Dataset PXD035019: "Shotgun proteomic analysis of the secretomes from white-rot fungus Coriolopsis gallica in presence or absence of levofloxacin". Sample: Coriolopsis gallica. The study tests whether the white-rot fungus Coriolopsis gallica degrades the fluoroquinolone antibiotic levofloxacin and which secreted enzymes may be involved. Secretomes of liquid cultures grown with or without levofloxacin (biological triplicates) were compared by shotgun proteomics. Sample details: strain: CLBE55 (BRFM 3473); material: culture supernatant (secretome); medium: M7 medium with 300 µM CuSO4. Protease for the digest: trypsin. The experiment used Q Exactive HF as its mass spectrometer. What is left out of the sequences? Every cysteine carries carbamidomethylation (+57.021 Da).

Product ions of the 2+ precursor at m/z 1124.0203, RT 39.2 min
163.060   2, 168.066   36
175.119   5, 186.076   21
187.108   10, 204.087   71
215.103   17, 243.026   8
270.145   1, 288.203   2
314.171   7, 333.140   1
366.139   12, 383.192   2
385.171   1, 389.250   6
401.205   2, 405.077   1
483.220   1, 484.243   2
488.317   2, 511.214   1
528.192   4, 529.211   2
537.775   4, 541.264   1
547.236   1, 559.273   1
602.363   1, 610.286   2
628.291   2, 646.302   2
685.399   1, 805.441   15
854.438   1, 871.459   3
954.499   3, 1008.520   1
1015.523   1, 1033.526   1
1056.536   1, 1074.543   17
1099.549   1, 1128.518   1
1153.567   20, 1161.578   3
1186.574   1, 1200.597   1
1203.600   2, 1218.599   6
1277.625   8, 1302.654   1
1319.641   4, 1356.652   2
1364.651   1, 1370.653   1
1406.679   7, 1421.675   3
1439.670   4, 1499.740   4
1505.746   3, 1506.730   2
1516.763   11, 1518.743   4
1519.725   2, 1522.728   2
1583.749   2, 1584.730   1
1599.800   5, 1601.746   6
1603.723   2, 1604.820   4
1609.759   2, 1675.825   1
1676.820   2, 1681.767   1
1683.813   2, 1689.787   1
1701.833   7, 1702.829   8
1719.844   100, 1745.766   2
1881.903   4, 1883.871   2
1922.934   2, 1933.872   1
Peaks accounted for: 175.12 = y1 +R, 288.20 = y2 +I, 389.25 = y3 +T, 488.32 = y4 +V, 602.36 = y5 +N, 871.46 = y8 +PGD, 1015.52 = y10 +GS, 1203.60 = y12 +ST, 1302.65 = y13 +V, 215.10 = b2 +DV, 314.17 = b3 +V, 401.21 = b4 +S, 559.27 = b6 +TG, 646.30 = b7 +S, 1128.52 = b12, 854.44 = y8-NH3, 1099.55 = y11-NH3, 1186.57 = y12-NH3, 383.19 = b4-H2O, 484.24 = b5-H2O, 541.26 = b6-H2O, 628.29 = b7-H2O, 187.11 = a2, 168.07 = HexNAc-2H2O oxonium, 186.08 = HexNAc-H2O oxonium, 204.09 = HexNAc oxonium, 366.14 = HexHexNAc oxonium, 528.19 = Hex2HexNAc oxonium, 1516.76 = Y0, 1719.84 = Y1, 1922.93 = Y2, 333.14 = internal STGS, 483.22 = internal PGDNV
Leading candidate: DVVSTGSPGDN[+730.2644]VTIR, probability 0.90
Mods: an N-glycan of composition HexNAc2Hex2 on N11
Precursor mass error: +3.9 ppm
Precursor neutral mass: 2246.026 Da